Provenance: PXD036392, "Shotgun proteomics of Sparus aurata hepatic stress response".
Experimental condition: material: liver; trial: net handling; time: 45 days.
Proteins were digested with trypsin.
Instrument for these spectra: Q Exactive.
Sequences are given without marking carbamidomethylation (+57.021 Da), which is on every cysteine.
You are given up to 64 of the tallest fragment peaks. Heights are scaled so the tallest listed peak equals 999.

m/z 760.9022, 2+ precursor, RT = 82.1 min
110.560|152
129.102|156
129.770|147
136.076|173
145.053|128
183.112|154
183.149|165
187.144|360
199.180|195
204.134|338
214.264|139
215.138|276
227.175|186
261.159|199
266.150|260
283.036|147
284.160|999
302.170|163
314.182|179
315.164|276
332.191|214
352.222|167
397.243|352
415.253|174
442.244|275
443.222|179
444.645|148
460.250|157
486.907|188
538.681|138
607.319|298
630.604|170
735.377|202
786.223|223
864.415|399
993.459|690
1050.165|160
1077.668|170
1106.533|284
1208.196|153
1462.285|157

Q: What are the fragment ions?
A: 129.102 y1-H2O; 183.112 b2-H2O; 187.144 internal TL-CO; 199.180 internal LL-CO; 204.134 y2; 215.138 internal TL; 227.175 internal LL; 284.160 b3-H2O; 302.170 b3; 314.182 y3-H2O; 315.164 y3-NH3; 332.191 y3; 397.243 b4-H2O; 415.253 b4; 443.222 y4-NH3; 460.250 y4; 607.319 y5; 735.377 y6; 864.415 y7; 993.459 y8

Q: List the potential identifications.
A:
#1 ISTLLEEQFQQGK - 99%

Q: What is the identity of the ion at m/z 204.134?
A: What appears at m/z 204.134 is y2, namely the last 2 residues (GK), charge 1+.

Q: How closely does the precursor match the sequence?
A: Calculation gives m/z 760.9014, hence an error of +1.1 ppm.